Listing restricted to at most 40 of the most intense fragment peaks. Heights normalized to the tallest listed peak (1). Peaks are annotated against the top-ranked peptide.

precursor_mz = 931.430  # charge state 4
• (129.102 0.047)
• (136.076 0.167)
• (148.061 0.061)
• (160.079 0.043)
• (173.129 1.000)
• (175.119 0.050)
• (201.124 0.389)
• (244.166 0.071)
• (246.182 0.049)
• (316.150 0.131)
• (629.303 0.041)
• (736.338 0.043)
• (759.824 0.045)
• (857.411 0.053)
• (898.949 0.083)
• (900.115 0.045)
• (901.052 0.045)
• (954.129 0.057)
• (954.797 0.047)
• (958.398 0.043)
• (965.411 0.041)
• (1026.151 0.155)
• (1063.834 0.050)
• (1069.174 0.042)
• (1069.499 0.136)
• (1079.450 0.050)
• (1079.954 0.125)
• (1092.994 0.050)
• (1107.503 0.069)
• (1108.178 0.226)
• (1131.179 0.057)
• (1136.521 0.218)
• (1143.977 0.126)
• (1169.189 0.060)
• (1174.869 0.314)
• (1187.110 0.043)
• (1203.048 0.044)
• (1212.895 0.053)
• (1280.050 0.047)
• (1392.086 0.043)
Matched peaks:
* 173.129 = a2
* 201.124 = b2
* 1174.869 = y30^3
* 1136.521 = y29^3
* 136.076 = imm(Y)
* 1026.151 = y26^3
* 1069.499 = y27^3 isotope
* 316.150 = b3
* 1107.503 = y28^3
* 954.129 = y24^3
* 857.411 = y7
* 175.119 = y1
* 1069.174 = y27^3
* 629.303 = y5
Proposed sequence: SLDSDESEDEEDDYQQKRKGVEGLIDIENPNR
Confidence: fairly confident
Modified residues: none | Chemical formula: C152H240N44O65 | Monoisotopic mass: 3721.6827 Da | Backbone bonds with an ion: 9 of 31 | Neutral mass: 3721.691 Da

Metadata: This one is from Homo sapiens. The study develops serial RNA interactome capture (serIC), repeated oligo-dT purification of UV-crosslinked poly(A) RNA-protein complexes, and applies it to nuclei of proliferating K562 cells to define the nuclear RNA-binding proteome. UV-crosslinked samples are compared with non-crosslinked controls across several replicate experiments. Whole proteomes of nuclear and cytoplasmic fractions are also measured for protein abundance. Experimental condition: strain: K562; material: cytoplasmic fraction; extract: total protein; method: nanoLC-MS/MS Q Exactive Plus, data-dependent. Digestion protease: trypsin. Ions fragmented via HCD.